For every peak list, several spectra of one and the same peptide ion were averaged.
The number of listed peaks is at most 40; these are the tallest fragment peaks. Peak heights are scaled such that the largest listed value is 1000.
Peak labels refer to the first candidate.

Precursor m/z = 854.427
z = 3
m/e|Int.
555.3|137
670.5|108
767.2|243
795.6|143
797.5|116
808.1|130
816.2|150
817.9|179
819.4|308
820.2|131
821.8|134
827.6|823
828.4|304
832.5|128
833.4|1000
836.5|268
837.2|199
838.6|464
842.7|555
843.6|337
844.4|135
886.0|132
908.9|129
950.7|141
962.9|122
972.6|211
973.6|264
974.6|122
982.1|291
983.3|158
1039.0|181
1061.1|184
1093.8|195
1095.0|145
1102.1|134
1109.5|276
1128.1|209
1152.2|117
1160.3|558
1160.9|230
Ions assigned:
y8: 972.6
y9: 1109.5
y9(2+): 555.3
y14(2+): 838.6
y17(2+): 982.1
y18(2+): 1039.0
y20(2+): 1160.3
b14(2+): 795.6
b19(2+): 1061.1
b12(2+) or b6: 670.5
First choice: NKDQLATDILNLIHSSNNEFM(ox)K [0.90]
Modified residues: oxidation on M21 | Monoisotopic mass: 2560.2592 Da | Explained intensity: 26% | Source protein: Myosin-1 (myo1, Q9Y7Z8) | Order not fixed by the main ion series: N1-K2, D3-Q4, A6-D8, I9-I13, S15-E19, F20-K22

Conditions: Origin (species): Schizosaccharomyces pombe. Precursors were fragmented using CID. Expect fragment mass errors of up to 0.5 m/z.